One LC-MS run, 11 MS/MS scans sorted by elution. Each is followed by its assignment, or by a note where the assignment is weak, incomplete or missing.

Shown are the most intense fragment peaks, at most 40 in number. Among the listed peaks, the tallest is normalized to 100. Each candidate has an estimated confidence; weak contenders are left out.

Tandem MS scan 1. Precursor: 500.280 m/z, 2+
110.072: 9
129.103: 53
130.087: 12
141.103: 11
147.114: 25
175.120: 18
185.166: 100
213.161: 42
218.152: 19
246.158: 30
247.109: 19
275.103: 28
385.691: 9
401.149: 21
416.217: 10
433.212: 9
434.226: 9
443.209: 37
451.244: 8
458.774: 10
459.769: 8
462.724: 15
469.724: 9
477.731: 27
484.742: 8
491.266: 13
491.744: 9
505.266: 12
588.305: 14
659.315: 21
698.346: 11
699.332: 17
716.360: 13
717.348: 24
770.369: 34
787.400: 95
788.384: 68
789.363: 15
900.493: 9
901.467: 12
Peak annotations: 147.114: y1 +K, 218.152: y2 +A, 434.226: y4 +SE, 505.266: y5 +A, 588.305: y6 +T[Dehydrated], 716.360: y7 +Q, 787.400: y8 +A, 900.493: y9 +L, 213.161: b2 +VL, 129.103: y1-H2O, 130.087: y1-NH3, 416.217: y4-H2O, 698.346: y7-H2O, 699.332: y7-NH3, 770.369: y8-NH3, 385.691: y8-NH3²⁺, 185.166: a2
Rank 1: VLAQT[Dehydrated]ASEAK
Confidence in the match: 90%
Monoisotopic mass: 998.5397 Da; Cleavages seen: 8 of 9; Stretches of unproven order: S7-E8

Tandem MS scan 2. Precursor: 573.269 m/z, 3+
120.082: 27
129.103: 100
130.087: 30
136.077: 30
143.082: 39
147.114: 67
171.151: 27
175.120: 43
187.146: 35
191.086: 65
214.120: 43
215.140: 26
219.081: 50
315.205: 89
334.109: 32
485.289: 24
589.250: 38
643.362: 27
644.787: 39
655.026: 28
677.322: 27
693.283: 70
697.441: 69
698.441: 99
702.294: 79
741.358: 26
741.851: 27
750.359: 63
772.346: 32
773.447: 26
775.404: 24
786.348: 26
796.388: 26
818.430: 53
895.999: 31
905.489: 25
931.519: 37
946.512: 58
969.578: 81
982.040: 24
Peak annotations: 147.114: y1 +K, 315.205: y3 +PA, 750.359: y13²⁺, 219.081: b2 +SM, 644.787: b11²⁺, 702.294: b12²⁺ +D, 786.348: b14²⁺ +PA, 129.103: y1-H2O, 130.087: y1-NH3, 677.322: y12-NH3²⁺, 741.358: y13-H2O²⁺, 741.851: y13-NH3²⁺, 191.086: a2, 136.077: imm. Y
Rank 1: SMEQIYEGAIKDPAK plus a calcium ion in place of two protons (+37.947 Da), site not determined
Confidence in the match: 40%
Close rivals: anything else, probability 60%

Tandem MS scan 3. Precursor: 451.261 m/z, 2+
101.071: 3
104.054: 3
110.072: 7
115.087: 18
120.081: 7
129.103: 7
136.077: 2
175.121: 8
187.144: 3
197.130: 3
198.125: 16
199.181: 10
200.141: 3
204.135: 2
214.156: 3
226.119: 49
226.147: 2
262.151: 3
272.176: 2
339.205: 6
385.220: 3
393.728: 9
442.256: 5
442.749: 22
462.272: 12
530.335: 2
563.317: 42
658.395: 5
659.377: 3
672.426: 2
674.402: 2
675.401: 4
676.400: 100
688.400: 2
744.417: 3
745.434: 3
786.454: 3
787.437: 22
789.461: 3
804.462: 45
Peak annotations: 175.121: y1 +R, 262.151: y2 +S, 462.272: y4 +SL, 563.317: y5 +T, 676.400: y6 +L, 804.462: y7 +Q, 226.119: b2 +PQ, 339.205: b3 +L, 658.395: y6-H2O, 659.377: y6-NH3, 786.454: y7-H2O, 787.437: y7-NH3, 393.728: y7-H2O²⁺, 198.125: a2, 442.256: precursor-H2O²⁺, 442.749: precursor-NH3²⁺, 101.071: imm. Q
Rank 1: PQLTSLSR
Confidence in the match: 99%
Monoisotopic mass: 900.5029 Da; Cleavages seen: 6 of 7; Specificity: one end was not made by the enzyme; Stretches of unproven order: S5-L6

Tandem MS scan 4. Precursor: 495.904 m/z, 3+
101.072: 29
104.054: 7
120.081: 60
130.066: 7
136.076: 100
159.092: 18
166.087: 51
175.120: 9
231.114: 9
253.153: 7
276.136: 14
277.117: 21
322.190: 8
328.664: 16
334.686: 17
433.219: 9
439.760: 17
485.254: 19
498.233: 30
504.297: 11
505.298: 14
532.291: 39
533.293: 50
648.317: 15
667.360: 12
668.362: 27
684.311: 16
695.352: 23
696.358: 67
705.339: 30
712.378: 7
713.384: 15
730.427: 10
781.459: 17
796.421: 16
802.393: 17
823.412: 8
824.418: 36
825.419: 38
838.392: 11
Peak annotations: 175.120: y1 +R, 322.190: y2 +F, 485.254: y3 +Y, 648.317: y4 +Y, 705.339: y5 +G, 802.393: y6 +P, 498.233: b4, 684.311: b5 +W, 838.392: b7 +PG, 120.081: imm. F, 136.076: imm. Y, 159.092: imm. W
Rank 1: EET[Dehydrated]RWPGYYFR
Confidence in the match: 45%
Close rivals: E[Dehydrated]ETRWPGYYFR, probability 20%; EE[Dehydrated]TRWPGYYFR, probability 20%
The site of the modification is ambiguous.

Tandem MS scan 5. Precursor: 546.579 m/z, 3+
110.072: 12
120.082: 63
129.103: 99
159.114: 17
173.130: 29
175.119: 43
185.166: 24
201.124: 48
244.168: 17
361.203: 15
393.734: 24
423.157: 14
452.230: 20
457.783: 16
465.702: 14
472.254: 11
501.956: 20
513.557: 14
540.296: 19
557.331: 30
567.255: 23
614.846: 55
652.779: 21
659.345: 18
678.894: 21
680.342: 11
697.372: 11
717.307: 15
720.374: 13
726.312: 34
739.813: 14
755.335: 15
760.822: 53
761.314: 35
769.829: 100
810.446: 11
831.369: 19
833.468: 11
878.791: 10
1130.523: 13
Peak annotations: 175.119: y1 +R, 452.230: y3 +NY, 567.255: y4 +D, 680.342: y5 +L, 652.779: y10²⁺, 726.312: y11²⁺ +F, 769.829: y12²⁺ +S, 513.557: y12³⁺, 717.307: y11-H2O²⁺, 760.822: y12-H2O²⁺, 761.314: y12-NH3²⁺, 159.114: a2, 120.082: imm. F
Rank 1: VSFSEEQLLDNYR, carrying a calcium ion in place of two protons (+37.947 Da) at an undetermined site
Confidence in the match: 90%

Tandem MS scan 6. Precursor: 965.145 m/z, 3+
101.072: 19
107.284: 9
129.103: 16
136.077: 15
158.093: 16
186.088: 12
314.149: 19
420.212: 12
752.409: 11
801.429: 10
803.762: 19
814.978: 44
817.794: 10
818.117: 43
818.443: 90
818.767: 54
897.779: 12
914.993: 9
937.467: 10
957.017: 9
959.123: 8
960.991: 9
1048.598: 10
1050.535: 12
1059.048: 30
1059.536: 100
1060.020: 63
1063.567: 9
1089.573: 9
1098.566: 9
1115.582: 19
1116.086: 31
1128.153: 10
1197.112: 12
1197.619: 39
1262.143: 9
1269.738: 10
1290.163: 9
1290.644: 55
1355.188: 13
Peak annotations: 420.212: y4, 1269.738: y11, 914.993: y16²⁺, 1059.536: y19²⁺ +GTM, 1116.086: y20²⁺ +L, 1197.619: y21²⁺ +Y, 1262.143: y22²⁺ +E, 1290.644: y23²⁺ +G, 186.088: b2 +NA, 314.149: b3 +Q, 129.103: y1-H2O, 1050.535: y19-H2O²⁺, 158.093: a2, 959.123: precursor-H2O³⁺, 101.072: imm. Q, 136.077: imm. Y
Rank 1: NAQGEYLGTMEVSQ[Deamidated]DIRPIQEISGEK
Confidence in the match: 45%
Close rivals: NAQGEYLGTMEVSQDIRPIQEISGEK at M+1, probability 25%; NAQGEYLGTMEVSQDIRPIQ[Deamidated]EISGEK, probability 10%; anything else, probability 20%

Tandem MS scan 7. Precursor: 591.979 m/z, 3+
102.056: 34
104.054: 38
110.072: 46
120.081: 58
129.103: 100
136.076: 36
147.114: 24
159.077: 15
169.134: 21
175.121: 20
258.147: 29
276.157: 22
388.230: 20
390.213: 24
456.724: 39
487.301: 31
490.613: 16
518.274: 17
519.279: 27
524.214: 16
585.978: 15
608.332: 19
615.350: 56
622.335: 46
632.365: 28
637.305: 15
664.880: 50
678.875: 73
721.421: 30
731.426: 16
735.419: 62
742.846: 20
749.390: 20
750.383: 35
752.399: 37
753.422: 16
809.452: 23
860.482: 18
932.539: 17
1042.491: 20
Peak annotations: 147.114: y1 +K, 276.157: y2 +E, 519.279: y4 +KD, 632.365: y5 +L, 731.426: y6 +V, 860.482: y7 +E, 524.214: b5, 637.305: b6 +L, 750.383: b7 +L, 1042.491: b9 +YE, 749.390: b13²⁺, 129.103: y1-H2O, 258.147: y2-H2O, 159.077: a2, 585.978: precursor-NH3³⁺, 102.056: imm. E, 110.072: imm. H, 136.076: imm. Y
Rank 1: ADEAHLLYEVLKDEK at M+1
Confidence in the match: 99%
Monoisotopic mass: 1771.8992 Da; Cleavages seen: 9 of 14; Stretches of unproven order: A1-H5, K12-D13

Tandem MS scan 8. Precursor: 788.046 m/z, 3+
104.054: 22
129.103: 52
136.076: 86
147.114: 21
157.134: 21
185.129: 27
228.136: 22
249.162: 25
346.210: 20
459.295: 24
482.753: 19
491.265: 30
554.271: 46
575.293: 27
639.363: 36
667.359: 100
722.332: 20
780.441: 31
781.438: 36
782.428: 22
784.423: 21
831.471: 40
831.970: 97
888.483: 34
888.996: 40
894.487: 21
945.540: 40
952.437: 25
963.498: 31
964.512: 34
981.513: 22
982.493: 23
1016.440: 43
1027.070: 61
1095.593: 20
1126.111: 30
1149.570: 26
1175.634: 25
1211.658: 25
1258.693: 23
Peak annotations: 575.293: y6, 722.332: y7 +M[Oxidation], 1016.440: y9 +YM, 185.129: b2 +AL, 1149.570: b10, 952.437: y9-CH4SO, 157.134: a2, 104.054: imm. M, 136.076: imm. Y
Rank 1: ALMDTLDKFNPVYMM[Oxidation]ANSGAR at M+1
Confidence in the match: 90%
Monoisotopic mass: 2360.0963 Da; Cleavages seen: 5 of 20; Stretches of unproven order: A1-L2, M3-N10, P11-V12, Y13-M14, A16-R21

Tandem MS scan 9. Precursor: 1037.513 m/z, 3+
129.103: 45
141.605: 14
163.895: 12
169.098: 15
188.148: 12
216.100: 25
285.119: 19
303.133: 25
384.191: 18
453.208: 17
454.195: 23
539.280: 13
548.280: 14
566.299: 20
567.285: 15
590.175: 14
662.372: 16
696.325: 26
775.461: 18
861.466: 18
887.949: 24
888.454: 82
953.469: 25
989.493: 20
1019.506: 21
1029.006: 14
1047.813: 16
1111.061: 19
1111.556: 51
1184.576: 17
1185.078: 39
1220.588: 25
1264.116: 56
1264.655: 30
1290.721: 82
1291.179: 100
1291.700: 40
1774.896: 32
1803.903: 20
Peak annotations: nothing assigned
Rank 1: no reliable match

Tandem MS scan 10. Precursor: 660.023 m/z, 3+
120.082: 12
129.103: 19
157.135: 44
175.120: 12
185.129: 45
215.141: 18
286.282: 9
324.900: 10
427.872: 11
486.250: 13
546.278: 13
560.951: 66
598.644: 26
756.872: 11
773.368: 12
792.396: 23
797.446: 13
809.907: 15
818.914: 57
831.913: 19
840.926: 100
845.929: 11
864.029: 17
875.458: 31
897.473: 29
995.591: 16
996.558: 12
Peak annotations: 175.120: y1 +R, 756.872: y12²⁺, 792.396: y13²⁺ +A, 840.926: y14²⁺ +P, 560.951: y14³⁺, 897.473: y15²⁺ +L, 598.644: y15³⁺, 185.129: b2 +AL, 845.929: b15²⁺, 773.368: y6-H2O, 831.913: y14-H2O²⁺, 157.135: a2, 215.141: IT internal
Rank 1: ALLPALITVEKEMNELR + a potassium ion in place of a proton (+37.956 Da) (site open)
Confidence in the match: 40%
Close rivals: anything else, probability 60%

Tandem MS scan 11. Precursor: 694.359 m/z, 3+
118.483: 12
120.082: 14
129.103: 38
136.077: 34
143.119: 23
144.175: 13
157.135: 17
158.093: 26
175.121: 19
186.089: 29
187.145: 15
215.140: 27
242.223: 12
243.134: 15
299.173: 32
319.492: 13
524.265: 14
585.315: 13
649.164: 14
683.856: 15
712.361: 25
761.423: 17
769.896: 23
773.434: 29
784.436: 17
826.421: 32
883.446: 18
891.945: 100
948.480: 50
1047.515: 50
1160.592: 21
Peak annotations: 175.121: y1 +R, 773.434: y8, 712.361: y14²⁺, 826.421: y16²⁺ +ID, 891.945: y17²⁺ +M, 948.480: y18²⁺ +I, 186.089: b2 +NA, 299.173: b3 +I, 243.134: y5-NH3²⁺, 158.093: a2, 187.145: TI-CO internal, 215.140: TI internal
Rank 1: NAIMIDDIIDTAGTIAQGAR with a sodium ion in place of a proton (+21.982 Da) (unlocalised)
Confidence in the match: 35%
Close rivals: anything else, probability 65%

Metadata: The biological source of the sample is Acididesulfobacillus acetoxydans. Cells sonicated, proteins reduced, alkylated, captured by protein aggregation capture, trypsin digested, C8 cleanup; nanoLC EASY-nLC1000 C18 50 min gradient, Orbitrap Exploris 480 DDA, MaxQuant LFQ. Experimental condition: strain: DSM 29876; material: cells; medium: anoxic basal medium with glycerol and yeast extract; time: mid-exponential phase; treatment: nitrate as electron acceptor (20 mM nitrate). Digestion: trypsin. Fragmentation: HCD; instrument: Orbitrap Exploris 480.